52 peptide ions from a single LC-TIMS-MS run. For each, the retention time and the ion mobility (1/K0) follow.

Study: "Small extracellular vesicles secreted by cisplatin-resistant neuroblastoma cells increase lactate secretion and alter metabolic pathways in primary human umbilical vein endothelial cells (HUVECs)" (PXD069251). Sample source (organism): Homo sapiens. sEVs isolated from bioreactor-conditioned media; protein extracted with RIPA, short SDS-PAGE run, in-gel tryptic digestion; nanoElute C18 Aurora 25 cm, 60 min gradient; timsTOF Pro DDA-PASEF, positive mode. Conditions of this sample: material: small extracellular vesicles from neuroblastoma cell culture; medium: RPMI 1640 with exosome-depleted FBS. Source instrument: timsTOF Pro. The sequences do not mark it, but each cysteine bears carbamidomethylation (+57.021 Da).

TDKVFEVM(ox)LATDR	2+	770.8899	27.6	1.016
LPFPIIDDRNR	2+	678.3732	33.4	0.973
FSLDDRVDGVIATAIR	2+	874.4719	42.6	1.095
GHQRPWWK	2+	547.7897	16.9	0.843
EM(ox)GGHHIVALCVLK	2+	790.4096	22.5	1.047
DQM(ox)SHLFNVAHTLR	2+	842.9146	24.5	1.136
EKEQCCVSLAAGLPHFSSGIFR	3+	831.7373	40.6	1.047
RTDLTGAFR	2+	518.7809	17.2	0.852
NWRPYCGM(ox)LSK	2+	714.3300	18.4	0.965
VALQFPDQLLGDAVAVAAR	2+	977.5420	56.7	1.155
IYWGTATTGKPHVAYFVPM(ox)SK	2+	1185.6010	31.0	1.288
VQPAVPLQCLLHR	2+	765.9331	35.7	1.071
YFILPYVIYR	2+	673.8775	51.6	0.971
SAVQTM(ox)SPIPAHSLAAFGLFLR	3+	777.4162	50.2	0.926
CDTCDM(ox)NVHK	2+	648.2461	8.9	0.899
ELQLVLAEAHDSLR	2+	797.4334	34.9	1.120
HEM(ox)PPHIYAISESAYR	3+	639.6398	21.8	0.879
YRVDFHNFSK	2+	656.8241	10.8	0.952
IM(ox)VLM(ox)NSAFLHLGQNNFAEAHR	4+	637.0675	36.8	0.874
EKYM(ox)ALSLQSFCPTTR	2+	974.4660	32.6	1.138
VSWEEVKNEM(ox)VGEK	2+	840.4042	21.7	1.072
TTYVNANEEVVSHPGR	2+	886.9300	17.6	1.102
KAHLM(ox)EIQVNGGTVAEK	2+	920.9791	15.9	1.102
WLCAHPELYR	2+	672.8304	25.3	0.977
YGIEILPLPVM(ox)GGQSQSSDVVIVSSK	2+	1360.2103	50.8	1.370
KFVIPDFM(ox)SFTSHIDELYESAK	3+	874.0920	51.8	0.979
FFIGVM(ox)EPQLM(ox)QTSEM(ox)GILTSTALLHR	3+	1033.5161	49.4	1.201
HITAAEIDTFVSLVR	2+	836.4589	45.3	1.097
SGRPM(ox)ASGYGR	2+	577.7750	9.1	0.876
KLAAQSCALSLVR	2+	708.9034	24.5	1.013
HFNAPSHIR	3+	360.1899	10.0	0.722
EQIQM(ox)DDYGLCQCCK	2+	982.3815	21.7	1.108
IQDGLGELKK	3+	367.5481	16.1	0.706
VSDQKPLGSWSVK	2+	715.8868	21.3	0.985
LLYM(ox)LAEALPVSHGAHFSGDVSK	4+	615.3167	37.9	0.897
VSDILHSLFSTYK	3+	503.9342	44.1	0.791
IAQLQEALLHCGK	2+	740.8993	27.5	1.039
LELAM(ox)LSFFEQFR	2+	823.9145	55.4	1.049
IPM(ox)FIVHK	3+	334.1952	22.7	0.675
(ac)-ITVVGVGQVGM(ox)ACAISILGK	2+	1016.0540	51.8	1.183
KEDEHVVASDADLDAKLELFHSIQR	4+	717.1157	33.2	0.948
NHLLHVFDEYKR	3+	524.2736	21.2	0.788
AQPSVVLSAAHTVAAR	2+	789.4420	25.1	1.113
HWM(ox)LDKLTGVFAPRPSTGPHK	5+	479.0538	30.2	0.798
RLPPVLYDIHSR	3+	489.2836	25.5	0.818
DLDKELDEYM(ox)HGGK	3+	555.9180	21.7	0.792
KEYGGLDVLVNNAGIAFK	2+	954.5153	42.8	1.137
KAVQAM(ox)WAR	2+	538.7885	10.9	0.860
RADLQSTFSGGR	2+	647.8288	15.7	0.931
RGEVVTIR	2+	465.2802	11.6	0.815
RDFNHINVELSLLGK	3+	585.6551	35.2	0.823
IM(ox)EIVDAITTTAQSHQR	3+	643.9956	30.0	0.954